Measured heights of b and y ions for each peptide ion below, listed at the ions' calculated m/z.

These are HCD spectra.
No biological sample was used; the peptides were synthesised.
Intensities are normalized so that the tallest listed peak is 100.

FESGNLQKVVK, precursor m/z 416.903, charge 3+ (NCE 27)
147.113 29 y_1
246.181 15 y_2
277.118 20 b_2
345.250 6 y_3
357.747 2 y_6++
414.769 9 y_7++
443.279 15 y_8++
473.345 9 y_4
486.795 100 y_9++
551.317 32 y_10++
601.403 13 y_5
648.299 1 b_6
714.487 10 y_6
828.530 4 y_7
885.552 5 y_8

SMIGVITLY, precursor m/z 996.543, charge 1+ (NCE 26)
182.081 4 y_1
219.080 6 b_2
295.165 15 y_2
332.164 8 b_3
389.185 34 b_4
396.213 8 y_3
488.254 100 b_5
509.297 17 y_4
601.338 48 b_6
702.385 64 b_7
778.471 7 y_7
815.470 31 b_8

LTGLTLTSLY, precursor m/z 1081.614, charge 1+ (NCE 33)
182.081 5 y_1
215.139 64 b_2
272.160 73 b_3
295.165 14 y_2
382.197 6 y_3
385.245 36 b_4
483.245 3 y_4
486.292 100 b_5
596.329 5 y_5
599.376 45 b_6
700.424 18 b_7
787.456 18 b_8
900.540 8 b_9

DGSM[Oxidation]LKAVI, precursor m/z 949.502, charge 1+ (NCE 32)
260.088 31 b_3
407.123 93 b_4
430.302 51 y_4
520.207 60 b_5
543.386 12 y_5
648.302 23 b_6
719.339 100 b_7
818.408 70 b_8
834.475 7 y_8

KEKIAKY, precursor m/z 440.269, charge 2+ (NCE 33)
182.081 100 y_1
258.145 6 b_2
310.176 27 y_2
349.732 12 b_6++
381.213 22 y_3
494.297 6 y_4
570.361 33 b_5
622.392 14 y_5
698.456 8 b_6
751.435 18 y_6

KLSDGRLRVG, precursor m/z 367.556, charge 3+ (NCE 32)
175.108 3 y_2
300.701 3 y_5++
329.211 91 y_6++
331.209 3 y_3
386.725 5 y_7++
430.241 37 y_8++
444.293 11 y_4
486.783 100 y_9++

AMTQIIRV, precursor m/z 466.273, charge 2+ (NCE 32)
118.086 12 y_1
203.085 22 b_2
274.187 19 y_2
304.133 4 b_3
365.235 4 y_6++
387.271 31 y_3
407.734 6 b_7++
432.191 2 b_4
500.355 60 y_4
545.275 1 b_5
628.414 46 y_5
729.462 100 y_6
814.460 6 b_7
860.502 4 y_7

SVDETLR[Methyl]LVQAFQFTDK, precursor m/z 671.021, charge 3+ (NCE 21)
187.108 23 b_2
302.135 4 b_3
408.217 3 b_7++
431.177 3 b_4
464.759 8 b_8++
492.743 2 y_8++
510.256 2 y_4
514.293 17 b_9++
578.322 3 b_10++
613.841 12 b_11++
638.314 2 y_5
683.878 2 y_11++
687.375 3 b_12++
740.420 4 y_12++
785.383 6 y_6
790.943 9 y_13++
855.465 13 y_14++
856.420 14 y_7
912.978 100 y_15++
928.510 12 b_8
984.479 23 y_8
1027.578 7 b_9

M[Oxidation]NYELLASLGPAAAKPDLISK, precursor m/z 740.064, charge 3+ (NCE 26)
147.113 8 y_1
234.145 20 y_2
262.086 60 b_2
347.229 3 y_3
425.149 48 b_3
460.313 9 y_4
471.785 3 y_9++
554.192 28 b_4
555.830 30 y_11++
584.340 52 y_12++
640.882 22 y_13++
667.276 17 b_5
672.393 22 y_6
684.398 55 y_14++
719.917 100 y_15++
776.459 89 y_16++
780.360 11 b_6
800.488 7 y_7
833.001 72 y_17++
851.397 7 b_7
871.525 14 y_8
879.940 2 b_17++
897.522 76 y_18++
938.429 3 b_8
942.562 9 y_9
979.054 47 y_19++
1013.599 3 y_10
1036.075 10 y_20++
1051.513 2 b_9
1108.534 3 b_10
1110.652 28 y_11
1167.673 27 y_12
1280.757 3 y_13
1367.789 5 y_14
1438.826 2 y_15

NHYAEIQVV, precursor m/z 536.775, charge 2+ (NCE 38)
118.086 13 y_1
217.155 14 y_2
252.109 55 b_2
415.172 39 b_3
486.210 27 b_4
615.252 100 b_5
728.336 32 b_6
856.395 10 b_7

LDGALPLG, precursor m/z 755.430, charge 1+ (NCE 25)
189.123 1 y_2
286.140 4 b_3
286.176 99 y_3
357.177 70 b_4
399.260 19 y_4
470.261 100 b_5
567.314 12 b_6
642.346 4 y_7
680.398 23 b_7

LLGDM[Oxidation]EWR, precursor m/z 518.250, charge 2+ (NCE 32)
175.119 5 y_1
227.175 13 b_2
284.197 2 b_3
319.142 2 y_4++
361.198 12 y_2
376.655 2 y_5++
405.166 2 y_6++
461.708 11 y_7++
490.241 5 y_3
637.276 11 y_4
752.303 7 y_5
809.325 100 y_6
922.409 20 y_7

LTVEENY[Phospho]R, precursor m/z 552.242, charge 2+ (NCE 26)
175.119 11 y_1
215.139 43 b_2
314.207 2 b_3
395.642 4 y_5++
418.149 9 y_2
443.250 6 b_4
445.176 44 y_6++
495.700 13 y_7++
532.192 16 y_3
661.234 33 y_4
790.277 82 y_5
889.345 100 y_6
990.393 29 y_7

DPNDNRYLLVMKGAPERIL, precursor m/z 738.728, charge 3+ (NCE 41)
132.102 5 y_1
213.087 4 b_2
245.186 4 y_2
314.195 3 y_5++
327.130 3 b_3
356.654 8 b_6++
401.287 16 y_3
438.186 10 b_7++
442.157 2 b_4
442.272 5 y_8++
494.728 7 b_8++
530.330 2 y_4
551.270 5 b_9++
627.382 41 y_5
698.420 13 y_6
712.301 8 b_6
755.441 100 y_7
875.364 10 b_7
883.536 33 y_8
887.014 2 y_15++
985.499 6 b_17++
988.448 17 b_8
1001.549 3 y_17++
1014.576 23 y_9
1101.532 13 b_9
1113.645 7 y_10
1200.601 4 b_10
1226.729 2 y_11